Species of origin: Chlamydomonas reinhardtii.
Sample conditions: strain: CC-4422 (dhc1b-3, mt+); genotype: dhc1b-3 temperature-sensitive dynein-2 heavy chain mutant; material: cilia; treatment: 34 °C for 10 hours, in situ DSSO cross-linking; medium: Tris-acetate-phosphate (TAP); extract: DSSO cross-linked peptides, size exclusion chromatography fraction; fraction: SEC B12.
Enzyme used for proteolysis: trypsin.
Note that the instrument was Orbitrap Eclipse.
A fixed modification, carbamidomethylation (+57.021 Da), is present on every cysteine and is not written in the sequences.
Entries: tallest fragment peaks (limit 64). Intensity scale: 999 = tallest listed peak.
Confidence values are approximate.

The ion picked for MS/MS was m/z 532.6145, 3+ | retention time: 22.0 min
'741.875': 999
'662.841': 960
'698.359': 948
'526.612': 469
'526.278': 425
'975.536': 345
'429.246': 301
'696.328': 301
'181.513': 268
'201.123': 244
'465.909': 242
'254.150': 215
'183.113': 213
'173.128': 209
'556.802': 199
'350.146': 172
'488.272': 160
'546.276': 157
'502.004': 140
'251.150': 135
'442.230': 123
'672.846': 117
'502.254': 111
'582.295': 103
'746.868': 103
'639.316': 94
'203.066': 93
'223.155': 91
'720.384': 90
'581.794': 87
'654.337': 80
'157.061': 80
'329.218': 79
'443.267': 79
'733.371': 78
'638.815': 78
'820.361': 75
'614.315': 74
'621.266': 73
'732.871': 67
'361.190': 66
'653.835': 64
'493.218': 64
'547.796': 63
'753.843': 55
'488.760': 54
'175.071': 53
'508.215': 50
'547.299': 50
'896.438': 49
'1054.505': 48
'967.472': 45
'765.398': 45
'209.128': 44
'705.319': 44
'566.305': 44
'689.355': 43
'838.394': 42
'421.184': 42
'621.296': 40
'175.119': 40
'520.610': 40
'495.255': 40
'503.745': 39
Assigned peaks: 741.875 y14++; 662.841 y12++; 698.359 y13++; 526.612 parent-H2O+++; 975.536 y9; 429.246 y4; 201.123 b2; 465.909 y13+++; 254.150 b3-H2O; 183.113 b2-H2O; 173.128 a2; 556.802 y10++; 350.146 internal PDH; 488.272 y9++; 442.230 y12+++; 654.337 y12-H2O++ 13C; 733.371 y14-H2O++ 13C; 614.315 y11++; 732.871 y14-H2O++; 653.835 y12-H2O++; 547.299 internal PLAQH; 765.398 y7; 566.305 y5; 689.355 y13-H2O++; 421.184 internal APDH; 621.296 b6
Top hit: LSAPDHPLAQHPQGK
Reliability: 99%
Theoretical neutral mass: 1594.8216 Da
Explained intensity: 64%
Cleavages seen: 9 of 14
Source protein: Aminoacyl-transfer RNA synthetases class-II family profile domain-containing protein (CHLRE_02g142352v5, A0A2K3E417)
Residues: 798-812
Protein's organism: Chlamydomonas reinhardtii
Measured neutral mass: 1594.822 Da